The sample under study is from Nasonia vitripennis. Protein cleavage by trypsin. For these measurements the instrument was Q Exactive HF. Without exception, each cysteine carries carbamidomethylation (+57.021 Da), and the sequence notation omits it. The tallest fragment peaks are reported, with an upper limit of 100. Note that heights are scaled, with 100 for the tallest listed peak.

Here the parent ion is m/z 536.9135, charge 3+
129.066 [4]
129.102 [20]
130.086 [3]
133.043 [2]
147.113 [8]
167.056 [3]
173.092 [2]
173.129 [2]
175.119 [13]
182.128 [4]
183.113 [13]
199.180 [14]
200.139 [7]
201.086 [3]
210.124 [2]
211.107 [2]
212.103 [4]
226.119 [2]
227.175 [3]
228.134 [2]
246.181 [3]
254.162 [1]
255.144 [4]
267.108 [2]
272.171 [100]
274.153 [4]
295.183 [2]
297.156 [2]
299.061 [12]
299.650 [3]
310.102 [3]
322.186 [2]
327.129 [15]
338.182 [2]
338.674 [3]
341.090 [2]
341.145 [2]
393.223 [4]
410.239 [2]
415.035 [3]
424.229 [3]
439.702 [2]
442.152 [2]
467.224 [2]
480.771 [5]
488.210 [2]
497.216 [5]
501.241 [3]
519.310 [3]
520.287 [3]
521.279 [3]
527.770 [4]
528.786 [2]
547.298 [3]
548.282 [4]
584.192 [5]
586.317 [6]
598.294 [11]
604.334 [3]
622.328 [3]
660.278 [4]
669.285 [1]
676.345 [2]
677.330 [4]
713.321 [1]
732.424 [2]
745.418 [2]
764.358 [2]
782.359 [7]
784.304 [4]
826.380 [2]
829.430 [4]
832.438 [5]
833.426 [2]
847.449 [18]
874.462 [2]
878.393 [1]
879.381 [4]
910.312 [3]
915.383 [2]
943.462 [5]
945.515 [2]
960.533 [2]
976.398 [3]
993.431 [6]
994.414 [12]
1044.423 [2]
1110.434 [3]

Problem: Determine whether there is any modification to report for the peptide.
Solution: None to report.

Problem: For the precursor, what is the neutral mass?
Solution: From (m/z − 1.00728) × 3 we get 1607.719 Da.

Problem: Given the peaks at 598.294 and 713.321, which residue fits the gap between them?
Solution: The gap is 115.027, which matches aspartate (D), residue mass 115.027.

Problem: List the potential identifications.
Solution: QVSIHESDDPNDPR
Posterior probability: 0.99

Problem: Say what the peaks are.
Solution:
* 175.12 = y1+
* 200.14 = a2+
* 210.12 = b2-H2O+
* 211.11 = b2-NH3+
* 212.10 = int. PN
* 228.13 = b2+
* 254.16 = y2-H2O+
* 255.14 = y2-NH3+
* 267.11 = int. HE
* 272.17 = y2+
* 274.15 = b5-H2O++
* 297.16 = b3-H2O+
* 299.65 = y5++
* 327.13 = int. DPN
* 338.18 = int. SIH
* 338.67 = b6-H2O++
* 410.24 = b4-H2O+
* 439.70 = b8-H2O++
* 467.22 = int. SIHE
* 497.22 = b9-H2O++
* 501.24 = y4+
* 547.30 = b5-H2O+
* 548.28 = b5-NH3+
* 598.29 = y5+
* 660.28 = b12-H2O++
* 669.29 = b12++
* 676.35 = b6-H2O+
* 677.33 = b6-NH3+
* 713.32 = y6+
* 764.36 = b7-NH3+
* 878.39 = b8-H2O+
* 879.38 = b8-NH3+
* 915.38 = y8+
* 993.43 = b9-H2O+
* 994.41 = b9-NH3+
* 1044.42 = y9+

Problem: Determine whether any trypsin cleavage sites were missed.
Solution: Zero missed sites.

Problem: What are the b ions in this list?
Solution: b2 and b12.

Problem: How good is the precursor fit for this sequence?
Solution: That is an error of +0.7 ppm, since the calculated m/z is 536.9131.